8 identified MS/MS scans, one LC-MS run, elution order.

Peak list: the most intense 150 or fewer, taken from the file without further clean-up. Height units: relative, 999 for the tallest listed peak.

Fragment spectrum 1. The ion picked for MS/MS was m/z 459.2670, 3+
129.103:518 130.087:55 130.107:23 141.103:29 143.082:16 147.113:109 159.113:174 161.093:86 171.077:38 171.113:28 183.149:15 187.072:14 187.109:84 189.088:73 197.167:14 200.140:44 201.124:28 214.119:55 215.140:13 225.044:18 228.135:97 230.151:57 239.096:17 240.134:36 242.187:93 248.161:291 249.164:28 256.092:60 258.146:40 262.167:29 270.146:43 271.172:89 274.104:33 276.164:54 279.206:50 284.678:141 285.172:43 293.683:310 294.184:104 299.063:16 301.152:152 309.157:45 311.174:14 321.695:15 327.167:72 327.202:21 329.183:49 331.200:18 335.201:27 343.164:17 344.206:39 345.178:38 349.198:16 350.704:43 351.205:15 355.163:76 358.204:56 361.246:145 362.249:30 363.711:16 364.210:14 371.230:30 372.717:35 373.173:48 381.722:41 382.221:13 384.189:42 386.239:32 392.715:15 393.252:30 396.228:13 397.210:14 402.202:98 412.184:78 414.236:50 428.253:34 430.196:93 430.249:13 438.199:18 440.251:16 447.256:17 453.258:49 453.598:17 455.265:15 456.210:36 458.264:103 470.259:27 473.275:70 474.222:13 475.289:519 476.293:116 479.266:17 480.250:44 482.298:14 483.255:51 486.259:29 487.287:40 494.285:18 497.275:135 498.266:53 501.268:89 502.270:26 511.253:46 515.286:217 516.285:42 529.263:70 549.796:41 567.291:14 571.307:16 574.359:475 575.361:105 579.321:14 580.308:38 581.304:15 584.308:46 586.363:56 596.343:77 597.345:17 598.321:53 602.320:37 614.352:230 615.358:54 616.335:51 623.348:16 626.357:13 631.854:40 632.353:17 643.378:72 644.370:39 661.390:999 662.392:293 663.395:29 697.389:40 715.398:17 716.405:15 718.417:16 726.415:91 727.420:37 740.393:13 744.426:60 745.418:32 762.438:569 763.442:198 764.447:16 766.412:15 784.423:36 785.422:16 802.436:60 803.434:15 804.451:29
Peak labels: 661.39 is y6, 762.44 is y7, 475.29 is y4, 129.10 is y1-H2O, 574.36 is y5, 662.39 is y6 isotope, 248.16 is y2, 614.35 is b6, 515.29 is b5, 763.44 is y7 isotope, 159.11 is internal-SV-CO, 301.15 is internal-SVN, 361.25 is y3, 497.28 is b5-H2O, 476.29 is y4 isotope, 147.11 is y1, 575.36 is y5 isotope, 402.20 is internal-KEGS, 228.14 is internal-NL, 242.19 is b2, 161.09 is internal-TS-CO, 187.11 is internal-SV, 596.34 is b6-H2O, 189.09 is internal-TS, 643.38 is y6-H2O, 256.09 is internal-EGS-H2O, 744.43 is y7-H2O, 802.44 is b8, 230.15 is y2-H2O, 358.20 is b7++, 130.09 is y1-NH3, 214.12 is internal-VN, 615.36 is b6 isotope, 414.24 is internal-SVNL, 453.26 is p-H2O+++, 329.18 is internal-NLT, 373.17 is internal-EGSV, 200.14 is internal-NL-CO, 516.29 is b5 isotope, 381.72 is y7++, 258.15 is b5++, 697.39 is b7-H2O, 631.85 is y12++, 487.29 is a5, 644.37 is y6-NH3, 171.08 is internal-TS-H2O, 345.18 is internal-GSVT, 784.42 is b8-H2O, 372.72 is y7-H2O++, 428.25 is b4, 274.10 is internal-EGS, 745.42 is y7-NH3, 371.23 is b3, 362.25 is y3 isotope, 663.40 is y6 2nd isotope, 249.16 is y2 isotope, 201.12 is internal-VT, 130.11 is y1-H2O isotope, 327.20 is internal-VNL, 331.20 is y6++, 597.35 is b6-H2O isotope, 632.35 is y12++ isotope, 715.40 is b7, 349.20 is b7-H2O++, 764.45 is y7 2nd isotope, 785.42 is b8-H2O isotope, 716.41 is b7 isotope, 803.43 is b8 isotope, 392.72 is b8-H2O++, 187.07 is internal-EG, 311.17 is internal-NLT-H2O, 382.22 is y7++ isotope, 215.14 is internal-LT
Likeliest peptide: LKEGSVTSVNLTK
Assignment confidence: very strong
Measured neutral mass: 1374.779 Da | Residues whose order the peaks leave open: none

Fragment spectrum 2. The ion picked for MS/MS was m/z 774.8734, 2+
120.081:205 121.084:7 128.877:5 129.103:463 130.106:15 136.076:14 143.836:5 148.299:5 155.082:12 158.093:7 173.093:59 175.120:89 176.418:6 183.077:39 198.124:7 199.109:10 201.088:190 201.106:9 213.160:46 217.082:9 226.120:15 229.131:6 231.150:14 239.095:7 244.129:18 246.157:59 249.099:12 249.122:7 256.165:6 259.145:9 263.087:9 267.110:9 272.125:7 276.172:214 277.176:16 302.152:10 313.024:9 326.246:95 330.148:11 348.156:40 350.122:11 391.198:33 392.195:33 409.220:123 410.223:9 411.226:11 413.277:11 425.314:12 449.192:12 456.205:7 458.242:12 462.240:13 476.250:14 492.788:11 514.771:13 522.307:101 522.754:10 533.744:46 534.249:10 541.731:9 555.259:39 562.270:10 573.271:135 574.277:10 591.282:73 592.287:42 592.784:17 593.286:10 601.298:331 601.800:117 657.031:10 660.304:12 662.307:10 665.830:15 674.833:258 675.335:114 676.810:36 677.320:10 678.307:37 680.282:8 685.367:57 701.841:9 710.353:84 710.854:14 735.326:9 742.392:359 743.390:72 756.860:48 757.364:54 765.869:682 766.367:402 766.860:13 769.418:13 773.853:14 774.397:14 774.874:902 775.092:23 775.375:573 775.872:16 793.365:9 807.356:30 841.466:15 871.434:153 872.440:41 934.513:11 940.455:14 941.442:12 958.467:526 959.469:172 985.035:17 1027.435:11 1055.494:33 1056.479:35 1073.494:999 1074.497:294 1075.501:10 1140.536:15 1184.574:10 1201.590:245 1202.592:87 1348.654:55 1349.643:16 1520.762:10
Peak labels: 1073.49 is y9, 774.87 is p++, 765.87 is p-H2O++, 775.38 is p++ isotope, 958.47 is y8, 766.37 is p-H2O++ isotope, 742.39 is y6, 601.30 is y10++, 1074.50 is y9 isotope, 674.83 is y11++, 1201.59 is y10, 276.17 is internal-FK, 120.08 is immonium F, 201.09 is b2, 959.47 is y8 isotope, 871.43 is y7, 573.27 is b5-H2O, 409.22 is y3, 601.80 is y10++ isotope, 675.34 is y11++ isotope, 522.31 is y4, 175.12 is y1, 1202.59 is y10 isotope, 710.35 is y12++, 591.28 is b5, 743.39 is y6 isotope, 173.09 is a2, 246.16 is y2, 685.37 is y5, 1348.65 is y11, 592.29 is b5 isotope, 872.44 is y7 isotope, 348.16 is b3, 183.08 is b2-H2O, 678.31 is b6, 1056.48 is y9-NH3, 392.20 is y3-NH3, 1055.49 is y9-H2O, 391.20 is internal-FKD, 807.36 is b7, 244.13 is internal-KD, 775.87 is p++ 2nd isotope, 277.18 is internal-FK isotope, 1140.54 is b10, 665.83 is y11-H2O++, 710.85 is y12++ isotope, 940.46 is y8-H2O, 136.08 is immonium Y, 476.25 is b4, 462.24 is internal-AFKD, 660.30 is b6-H2O, 458.24 is b4-H2O, 941.44 is y8-NH3, 1027.44 is b9, 330.15 is b3-H2O, 1075.50 is y9 2nd isotope, 1184.57 is y10-NH3, 593.29 is b5 2nd isotope, 574.28 is b5-H2O isotope, 701.84 is y12-NH3++, 410.22 is y3 isotope, 217.08 is internal-SE, 121.08 is immonium F isotope, 158.09 is y1-NH3, 229.13 is y2-NH3
Likeliest peptide: EAFKDSEGYIYAR
Assignment confidence: very strong
Measured neutral mass: 1547.732 Da | Residues whose order the peaks leave open: none

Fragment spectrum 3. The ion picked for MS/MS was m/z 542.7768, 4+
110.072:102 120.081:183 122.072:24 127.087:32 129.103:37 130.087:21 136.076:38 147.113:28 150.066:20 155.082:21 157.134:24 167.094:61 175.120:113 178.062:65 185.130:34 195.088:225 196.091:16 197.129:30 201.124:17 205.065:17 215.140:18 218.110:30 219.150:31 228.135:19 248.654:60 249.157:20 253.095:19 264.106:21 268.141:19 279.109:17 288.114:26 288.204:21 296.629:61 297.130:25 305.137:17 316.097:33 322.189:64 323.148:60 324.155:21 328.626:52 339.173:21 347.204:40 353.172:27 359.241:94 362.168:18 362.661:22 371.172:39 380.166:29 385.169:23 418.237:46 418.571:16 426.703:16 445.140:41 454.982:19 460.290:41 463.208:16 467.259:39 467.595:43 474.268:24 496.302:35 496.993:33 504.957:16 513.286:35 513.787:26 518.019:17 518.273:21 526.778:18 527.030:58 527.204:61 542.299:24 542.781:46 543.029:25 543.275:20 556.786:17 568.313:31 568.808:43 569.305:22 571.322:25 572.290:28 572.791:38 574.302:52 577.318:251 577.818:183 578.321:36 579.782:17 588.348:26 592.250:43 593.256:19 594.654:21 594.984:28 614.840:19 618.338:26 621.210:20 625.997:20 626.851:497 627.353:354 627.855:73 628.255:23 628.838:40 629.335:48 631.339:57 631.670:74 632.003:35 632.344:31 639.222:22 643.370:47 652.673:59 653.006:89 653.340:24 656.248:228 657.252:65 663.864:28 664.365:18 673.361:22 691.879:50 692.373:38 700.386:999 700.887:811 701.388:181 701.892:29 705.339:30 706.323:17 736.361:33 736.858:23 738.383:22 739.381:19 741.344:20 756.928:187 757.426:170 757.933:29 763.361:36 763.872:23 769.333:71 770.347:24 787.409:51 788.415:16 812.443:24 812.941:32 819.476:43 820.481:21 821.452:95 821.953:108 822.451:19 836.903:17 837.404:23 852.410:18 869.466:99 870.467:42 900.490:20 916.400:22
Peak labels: 700.39 is y11++, 700.89 is y11++ isotope, 626.85 is y10++, 627.35 is y10++ isotope, 577.32 is y9++, 656.25 is b6, 195.09 is b2, 756.93 is y12++, 120.08 is immonium F, 577.82 is y9++ isotope, 701.39 is y11++ 2nd isotope, 757.43 is y12++ isotope, 175.12 is y1, 821.95 is y13++ isotope, 110.07 is immonium H, 869.47 is y7, 821.45 is y13++, 359.24 is y3, 627.86 is y10++ 2nd isotope, 769.33 is b7, 657.25 is b6 isotope, 322.19 is y5++, 167.09 is a2, 527.20 is b5, 248.65 is y4++, 323.15 is b3, 328.63 is b6++, 691.88 is y11-NH3++, 643.37 is y5, 542.78 is p++++, 418.24 is y10+++, 467.60 is y11+++ isotope, 592.25 is b6-CH4SO, 568.81 is y9-NH3++, 870.47 is y7 isotope, 467.26 is y11+++, 578.32 is y9++ 2nd isotope, 763.36 is b13++, 513.29 is y8++, 496.30 is y4, 185.13 is internal-AL, 812.94 is y13-NH3++, 568.31 is y9-H2O++, 705.34 is b7-CH4SO, 380.17 is b4, 701.89 is y11++ 3rd isotope, 757.93 is y12++ 2nd isotope, 618.34 is y10-NH3++, 513.79 is y8++ isotope, 543.03 is p++++ isotope, 812.44 is y13-H2O++, 157.13 is internal-AL-CO, 385.17 is b7++, 837.40 is b14++ isotope, 628.26 is a6, 639.22 is b6-NH3, 569.31 is y9-NH3++ isotope, 916.40 is b8, 264.11 is b5++, 288.20 is y2, 324.16 is b3 isotope, 543.28 is p++++ 2nd isotope, 249.16 is y4++ isotope, 228.14 is internal-VQ, 593.26 is b6-CH4SO isotope, 822.45 is y13++ 2nd isotope, 526.78 is p-CH4SO++++, 836.90 is b14++, 205.07 is internal-GM[Oxidation], 305.14 is b3-H2O, 196.09 is b2 isotope, 418.57 is y10+++ isotope, 504.96 is y12+++, 463.21 is b5-CH4SO
Likeliest peptide: GHQGM[Oxidation]ELFVQRPEFHALR
Assignment confidence: very strong
Measured neutral mass: 2167.078 Da | Residues whose order the peaks leave open: G1-H2, P12-E13

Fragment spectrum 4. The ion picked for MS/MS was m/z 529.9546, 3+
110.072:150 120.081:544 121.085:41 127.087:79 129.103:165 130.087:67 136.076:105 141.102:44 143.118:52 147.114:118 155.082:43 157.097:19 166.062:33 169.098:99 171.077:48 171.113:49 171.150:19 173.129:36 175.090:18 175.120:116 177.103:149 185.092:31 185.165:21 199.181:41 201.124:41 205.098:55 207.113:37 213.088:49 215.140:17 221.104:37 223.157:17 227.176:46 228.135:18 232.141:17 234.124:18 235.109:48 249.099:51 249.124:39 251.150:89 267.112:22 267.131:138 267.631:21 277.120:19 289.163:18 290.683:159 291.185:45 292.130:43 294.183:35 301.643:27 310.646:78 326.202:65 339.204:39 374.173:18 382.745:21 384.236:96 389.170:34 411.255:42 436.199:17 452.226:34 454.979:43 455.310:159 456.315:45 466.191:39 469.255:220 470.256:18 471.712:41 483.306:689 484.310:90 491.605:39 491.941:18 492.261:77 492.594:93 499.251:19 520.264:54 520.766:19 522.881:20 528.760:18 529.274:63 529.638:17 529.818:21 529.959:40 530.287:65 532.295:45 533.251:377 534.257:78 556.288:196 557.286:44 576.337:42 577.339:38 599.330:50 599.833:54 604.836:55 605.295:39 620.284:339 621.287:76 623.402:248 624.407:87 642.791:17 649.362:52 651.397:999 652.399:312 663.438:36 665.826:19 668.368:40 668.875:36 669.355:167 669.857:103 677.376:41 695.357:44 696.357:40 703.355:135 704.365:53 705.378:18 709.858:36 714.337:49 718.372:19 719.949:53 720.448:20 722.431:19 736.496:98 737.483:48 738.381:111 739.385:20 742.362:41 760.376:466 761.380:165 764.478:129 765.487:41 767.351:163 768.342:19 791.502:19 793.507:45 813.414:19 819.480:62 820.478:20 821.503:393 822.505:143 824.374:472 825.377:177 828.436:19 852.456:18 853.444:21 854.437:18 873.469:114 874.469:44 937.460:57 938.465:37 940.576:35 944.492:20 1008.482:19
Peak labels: 651.40 is b7, 483.31 is b5, 120.08 is immonium F, 824.37 is y7, 760.38 is y7-CH4SO, 821.50 is b9, 533.25 is y4, 620.28 is y5, 652.40 is b7 isotope, 623.40 is a7, 469.26 is y4-CH4SO, 556.29 is y5-CH4SO, 825.38 is y7 isotope, 129.10 is internal-VG-CO, 761.38 is y7-CH4SO isotope, 767.35 is y6, 455.31 is a5, 290.68 is b6++, 177.10 is internal-GF-CO, 822.51 is b9 isotope, 267.13 is y4++, 703.36 is y6-CH4SO, 764.48 is b8, 175.12 is y1, 169.10 is internal-PA, 384.24 is b4, 484.31 is b5 isotope, 624.41 is a7 isotope, 310.65 is y5++, 534.26 is y4 isotope, 621.29 is y5 isotope, 326.20 is b7++, 937.46 is y8, 205.10 is internal-GF, 704.37 is y6-CH4SO isotope, 143.12 is internal-AV-CO, 171.11 is internal-AV, 235.11 is internal-FS, 793.51 is a9, 456.32 is a5 isotope, 291.19 is b6++ isotope, 141.10 is internal-PA-CO, 557.29 is y5-CH4SO isotope, 292.13 is internal-GFS, 411.26 is b9++, 765.49 is b8 isotope, 121.09 is immonium F isotope, 339.20 is internal-PALG, 938.47 is y8 isotope, 207.11 is internal-FS-CO, 185.09 is internal-SP, 301.64 is y5-H2O++, 382.75 is b8++, 267.63 is y4++ isotope, 944.49 is y9-CH4SO, 157.10 is internal-VG, 289.16 is y2, 470.26 is y4-CH4SO isotope, 228.14 is internal-AVG, 436.20 is y3
Likeliest peptide: RAVGVPALGFSPM[Oxidation]NR
Assignment confidence: very strong
Measured neutral mass: 1586.842 Da | Residues whose order the peaks leave open: R1-G4

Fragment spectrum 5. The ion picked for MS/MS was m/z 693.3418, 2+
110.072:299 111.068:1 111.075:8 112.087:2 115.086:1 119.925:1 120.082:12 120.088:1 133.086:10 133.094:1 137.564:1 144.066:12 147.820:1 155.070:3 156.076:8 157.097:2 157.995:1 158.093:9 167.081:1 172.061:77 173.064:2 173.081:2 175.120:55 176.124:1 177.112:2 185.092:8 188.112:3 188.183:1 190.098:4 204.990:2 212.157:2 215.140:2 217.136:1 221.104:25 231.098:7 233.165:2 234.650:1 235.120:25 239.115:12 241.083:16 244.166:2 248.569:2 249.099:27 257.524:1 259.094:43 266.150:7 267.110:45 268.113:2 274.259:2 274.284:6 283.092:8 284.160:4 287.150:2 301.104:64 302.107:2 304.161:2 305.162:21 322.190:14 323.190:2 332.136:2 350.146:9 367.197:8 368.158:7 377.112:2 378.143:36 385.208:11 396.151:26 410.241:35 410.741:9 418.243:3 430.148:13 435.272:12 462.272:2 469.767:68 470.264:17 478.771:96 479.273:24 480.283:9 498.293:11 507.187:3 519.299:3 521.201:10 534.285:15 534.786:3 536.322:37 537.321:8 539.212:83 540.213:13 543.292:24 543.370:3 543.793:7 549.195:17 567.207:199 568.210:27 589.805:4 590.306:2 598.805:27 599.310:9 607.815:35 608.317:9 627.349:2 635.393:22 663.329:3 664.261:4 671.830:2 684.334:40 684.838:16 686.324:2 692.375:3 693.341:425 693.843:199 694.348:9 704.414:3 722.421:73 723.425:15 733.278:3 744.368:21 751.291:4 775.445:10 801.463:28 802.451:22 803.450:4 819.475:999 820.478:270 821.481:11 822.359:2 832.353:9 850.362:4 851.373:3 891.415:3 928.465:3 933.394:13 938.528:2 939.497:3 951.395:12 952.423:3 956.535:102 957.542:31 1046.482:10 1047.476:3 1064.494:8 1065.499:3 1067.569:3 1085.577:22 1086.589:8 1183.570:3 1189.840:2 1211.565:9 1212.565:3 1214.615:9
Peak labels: 819.48 is y7, 693.34 is p++, 110.07 is immonium H, 820.48 is y7 isotope, 693.84 is p++ isotope, 567.21 is b4, 956.54 is y8, 478.77 is y8++, 539.21 is a4, 172.06 is b1, 722.42 is y6, 469.77 is y8-H2O++, 301.10 is b2, 175.12 is y1, 267.11 is internal-EH, 259.09 is internal-EE, 684.33 is p-H2O++, 536.32 is y4, 378.14 is internal-EEH-H2O, 410.24 is y7++, 607.82 is y10++, 957.54 is y8 isotope, 801.46 is y7-H2O, 249.10 is internal-EH-H2O, 598.81 is y10-H2O++, 568.21 is b4 isotope, 396.15 is internal-EEH, 235.12 is internal-HP, 543.29 is y9++, 479.27 is y8++ isotope, 635.39 is y5, 802.45 is y7-NH3, 1085.58 is y9, 305.16 is y2-NH3, 470.26 is y8-H2O++ isotope, 549.20 is b4-H2O, 684.84 is p-H2O++ isotope, 241.08 is internal-EE-H2O, 723.43 is y6 isotope, 534.29 is y9-H2O++, 322.19 is y2, 430.15 is b3, 933.39 is b8-H2O, 540.21 is a4 isotope, 144.07 is a1, 435.27 is y3, 239.12 is internal-EH-CO, 120.08 is immonium F, 498.29 is internal-PSVTL, 385.21 is internal-PSVT, 821.48 is y7 2nd isotope, 1046.48 is b9-H2O, 1211.57 is b10, 410.74 is y7++ isotope, 608.32 is y10++ isotope, 1214.62 is y10, 694.35 is p++ 2nd isotope, 599.31 is y10-H2O++ isotope, 832.35 is b7-H2O, 158.09 is y1-NH3, 185.09 is internal-PS, 1064.49 is b9, 1086.59 is y9 isotope, 283.09 is b2-H2O, 537.32 is y4 isotope, 111.08 is immonium H isotope, 231.10 is internal-EE-CO, 266.15 is internal-PSV-H2O, 543.79 is y9++ isotope, 850.36 is b7, 664.26 is b5, 751.29 is b6, 803.45 is y7-NH3 isotope, 284.16 is internal-PSV, 733.28 is b6-H2O, 704.41 is y6-H2O, 519.30 is y4-NH3, 1065.50 is b9 isotope, 1212.57 is b10 isotope, 534.79 is y9-H2O++ isotope, 1067.57 is y9-H2O, 418.24 is y3-NH3, 851.37 is b7 isotope, 1183.57 is a10, 1047.48 is b9-H2O isotope, 938.53 is y8-H2O, 302.11 is b2 isotope, 268.11 is internal-EH isotope, 173.06 is b1 isotope, 157.10 is internal-PS-CO, 215.14 is internal-TL, 323.19 is y2 isotope, 112.09 is immonium R-NH3, 176.12 is y1 isotope, 167.08 is internal-PS-H2O
Likeliest peptide: [Acetyl]-EEEHPSVTLFR
Assignment confidence: very strong
Measured neutral mass: 1384.669 Da | Residues whose order the peaks leave open: none

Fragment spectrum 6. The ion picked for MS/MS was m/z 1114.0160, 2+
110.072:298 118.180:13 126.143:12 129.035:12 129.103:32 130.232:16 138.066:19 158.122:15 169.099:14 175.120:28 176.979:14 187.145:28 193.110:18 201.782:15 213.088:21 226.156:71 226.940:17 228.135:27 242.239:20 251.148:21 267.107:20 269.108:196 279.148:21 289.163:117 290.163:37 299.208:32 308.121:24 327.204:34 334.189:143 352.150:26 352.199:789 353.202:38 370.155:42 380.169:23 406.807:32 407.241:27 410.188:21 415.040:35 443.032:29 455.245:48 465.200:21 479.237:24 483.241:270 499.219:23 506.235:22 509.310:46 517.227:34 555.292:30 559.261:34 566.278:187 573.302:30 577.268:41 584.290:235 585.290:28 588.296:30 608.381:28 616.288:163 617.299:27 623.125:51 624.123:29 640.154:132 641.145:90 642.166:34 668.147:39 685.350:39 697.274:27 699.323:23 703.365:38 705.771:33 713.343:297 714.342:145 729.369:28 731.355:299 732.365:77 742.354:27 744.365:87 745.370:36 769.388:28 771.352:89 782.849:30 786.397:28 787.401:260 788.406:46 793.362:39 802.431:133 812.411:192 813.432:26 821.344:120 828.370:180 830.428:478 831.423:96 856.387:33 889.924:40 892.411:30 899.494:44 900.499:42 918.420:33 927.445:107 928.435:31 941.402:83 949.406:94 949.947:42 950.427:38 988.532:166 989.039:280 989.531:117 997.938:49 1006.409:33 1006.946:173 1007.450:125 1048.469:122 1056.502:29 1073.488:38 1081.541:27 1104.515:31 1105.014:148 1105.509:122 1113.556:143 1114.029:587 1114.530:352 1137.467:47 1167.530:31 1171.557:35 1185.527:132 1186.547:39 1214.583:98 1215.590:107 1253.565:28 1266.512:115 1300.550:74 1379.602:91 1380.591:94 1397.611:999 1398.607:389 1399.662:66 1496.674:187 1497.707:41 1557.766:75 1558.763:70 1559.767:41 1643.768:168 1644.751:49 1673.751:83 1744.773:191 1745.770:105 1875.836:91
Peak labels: 1397.61 is y13, 352.20 is b3, 830.43 is b7, 1398.61 is y13 isotope, 731.36 is b6, 110.07 is immonium H, 713.34 is b6-H2O, 483.24 is b4, 584.29 is b5, 269.11 is internal-HM, 812.41 is b7-H2O, 1744.77 is y16, 1496.67 is y14, 566.28 is b5-H2O, 828.37 is y8, 1006.95 is y18++, 1643.77 is y15, 1105.01 is p-H2O++, 714.34 is b6-H2O isotope, 334.19 is b3-H2O, 802.43 is a7, 1185.53 is y11, 1007.45 is y18++ isotope, 1105.51 is p-H2O++ isotope, 1048.47 is b19++, 927.45 is y9, 1745.77 is y16 isotope, 1380.59 is y13-NH3, 1379.60 is y13-H2O, 1875.84 is y17, 771.35 is y7, 732.37 is b6 isotope, 1300.55 is y12, 1399.66 is b12, 997.94 is y18-H2O++, 455.25 is a4, 370.16 is internal-HMT, 577.27 is y5, 889.92 is b16++, 353.20 is b3 isotope, 703.37 is a6, 1171.56 is b10, 559.26 is y5-H2O, 517.23 is internal-HMTF, 918.42 is b17++, 1167.53 is y11-H2O, 585.29 is b5 isotope, 187.15 is a2, 479.24 is internal-MTFV, 380.17 is internal-GGHQ, 213.09 is internal-PD
Likeliest peptide: TIHMTFVPDEEVGGHQGMEL
Assignment confidence: very strong
Measured neutral mass: 2226.017 Da | Residues whose order the peaks leave open: T1-I2, G14-H15, M18-E19

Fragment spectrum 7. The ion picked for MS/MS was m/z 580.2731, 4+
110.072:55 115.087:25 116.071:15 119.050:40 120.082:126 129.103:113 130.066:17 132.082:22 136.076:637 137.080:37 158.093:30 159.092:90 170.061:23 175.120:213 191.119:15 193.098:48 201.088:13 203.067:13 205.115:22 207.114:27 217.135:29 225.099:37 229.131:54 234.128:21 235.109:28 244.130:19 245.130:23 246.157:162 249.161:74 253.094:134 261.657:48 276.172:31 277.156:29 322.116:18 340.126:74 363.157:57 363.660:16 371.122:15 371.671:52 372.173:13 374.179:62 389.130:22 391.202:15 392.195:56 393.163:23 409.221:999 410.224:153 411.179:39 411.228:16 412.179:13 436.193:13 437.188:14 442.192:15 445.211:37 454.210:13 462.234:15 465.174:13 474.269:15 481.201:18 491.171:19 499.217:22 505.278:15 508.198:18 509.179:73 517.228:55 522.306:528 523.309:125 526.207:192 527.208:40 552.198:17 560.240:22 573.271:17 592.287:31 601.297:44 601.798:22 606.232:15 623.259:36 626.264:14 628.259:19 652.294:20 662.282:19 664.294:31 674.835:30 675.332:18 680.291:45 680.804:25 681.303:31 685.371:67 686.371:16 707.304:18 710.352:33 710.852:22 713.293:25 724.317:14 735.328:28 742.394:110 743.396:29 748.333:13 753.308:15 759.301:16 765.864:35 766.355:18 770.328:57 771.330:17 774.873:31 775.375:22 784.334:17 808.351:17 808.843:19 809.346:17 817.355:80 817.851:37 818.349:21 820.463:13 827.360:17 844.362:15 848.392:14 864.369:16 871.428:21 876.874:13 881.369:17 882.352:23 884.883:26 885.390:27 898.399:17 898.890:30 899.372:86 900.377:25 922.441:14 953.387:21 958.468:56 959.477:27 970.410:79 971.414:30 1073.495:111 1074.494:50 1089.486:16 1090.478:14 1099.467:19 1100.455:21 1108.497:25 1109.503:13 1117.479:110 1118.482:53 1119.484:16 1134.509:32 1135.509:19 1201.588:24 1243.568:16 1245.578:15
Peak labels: 409.22 is y3, 136.08 is immonium Y, 522.31 is y4, 175.12 is y1, 526.21 is b4, 246.16 is y2, 410.22 is y3 isotope, 253.09 is internal-HD, 120.08 is immonium F, 523.31 is y4 isotope, 1073.50 is y9, 1117.48 is b9, 742.39 is y6, 159.09 is immonium W, 899.37 is b7, 817.36 is b14++, 970.41 is b8, 249.16 is internal-YI-CO, 340.13 is internal-SHD, 685.37 is y5, 770.33 is b6, 958.47 is y8, 392.20 is y3-NH3, 110.07 is immonium H, 229.13 is y2-NH3, 1118.48 is b9 isotope, 1074.49 is y9 isotope, 261.66 is y4++, 601.30 is y10++, 527.21 is b4 isotope, 411.18 is b3, 137.08 is immonium Y isotope, 445.21 is internal-PFEA, 817.85 is b14++ isotope, 225.10 is internal-SH, 623.26 is b5, 765.86 is y13-H2O++, 710.35 is y12++, 681.30 is b11++ isotope, 774.87 is y13++, 276.17 is internal-FK, 592.29 is y10-H2O++, 971.41 is b8 isotope, 158.09 is y1-NH3, 898.89 is b15++, 674.84 is y11++, 217.14 is internal-PF-CO, 743.40 is y6 isotope, 277.16 is internal-YI, 235.11 is internal-YA, 959.48 is y8 isotope, 207.11 is internal-YA-CO, 900.38 is b7 isotope, 680.80 is b11++, 1201.59 is y10, 245.13 is internal-PF, 205.12 is y3++, 775.38 is y13++ isotope, 601.80 is y10++ isotope, 710.85 is y12++ isotope, 389.13 is internal-DSEG, 871.43 is y7, 818.35 is b14++ 2nd isotope, 808.84 is b14-NH3++, 244.13 is internal-KD, 1099.47 is b9-H2O, 675.33 is y11++ isotope, 322.12 is internal-SHD-H2O, 766.36 is y13-NH3++, 508.20 is b4-H2O, 881.37 is b7-H2O, 808.35 is b14-H2O++, 771.33 is b6 isotope, 809.35 is b14-NH3++ isotope, 1089.49 is a9, 411.23 is y3 2nd isotope, 686.37 is y5 isotope, 1119.48 is b9 2nd isotope, 505.28 is y4-NH3, 391.20 is internal-FKD, 462.23 is internal-AFKD, 1245.58 is b10, 724.32 is b12++, 203.07 is internal-DS, 454.21 is b11+++, 201.09 is internal-EA, 412.18 is b3 isotope
Likeliest peptide: WSHDPFEAFKDSEGYIYAR
Assignment confidence: very strong
Measured neutral mass: 2317.063 Da | Residues whose order the peaks leave open: W1-H3

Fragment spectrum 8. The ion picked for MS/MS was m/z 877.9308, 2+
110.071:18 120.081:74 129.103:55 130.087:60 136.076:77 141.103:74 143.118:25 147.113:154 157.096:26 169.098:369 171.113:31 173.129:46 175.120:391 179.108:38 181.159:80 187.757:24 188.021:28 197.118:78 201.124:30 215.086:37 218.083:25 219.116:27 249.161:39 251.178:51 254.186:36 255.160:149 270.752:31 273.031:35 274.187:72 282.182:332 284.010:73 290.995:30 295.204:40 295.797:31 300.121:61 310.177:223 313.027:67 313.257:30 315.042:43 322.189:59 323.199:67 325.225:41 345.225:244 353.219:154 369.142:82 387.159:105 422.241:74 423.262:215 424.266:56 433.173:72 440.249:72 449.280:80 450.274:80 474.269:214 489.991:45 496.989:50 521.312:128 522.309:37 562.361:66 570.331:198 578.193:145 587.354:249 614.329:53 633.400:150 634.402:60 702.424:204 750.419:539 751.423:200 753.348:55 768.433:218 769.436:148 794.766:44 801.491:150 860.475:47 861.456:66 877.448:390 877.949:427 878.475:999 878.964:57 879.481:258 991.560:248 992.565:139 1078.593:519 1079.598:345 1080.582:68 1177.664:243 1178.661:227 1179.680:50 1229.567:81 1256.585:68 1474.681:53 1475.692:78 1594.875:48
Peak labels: 750.42 is y6, 1078.59 is y9, 175.12 is y1, 1079.60 is y9 isotope, 587.35 is y5, 991.56 is y8, 345.23 is y3, 1177.66 is y10, 1178.66 is y10 isotope, 474.27 is y4, 751.42 is y6 isotope, 570.33 is y5-NH3, 992.57 is y8 isotope, 136.08 is immonium Y, 274.19 is y2, 861.46 is y7-NH3, 860.48 is y7-H2O
Likeliest peptide: [Carbamyl]-DMKC[Carbamidomethyl]VSIQYLEAVR
Assignment confidence: strong
Measured neutral mass: 1753.847 Da | Residues whose order the peaks leave open: D1-C4, I7-Q8

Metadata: Species: Homo sapiens. Fragmentation | HCD.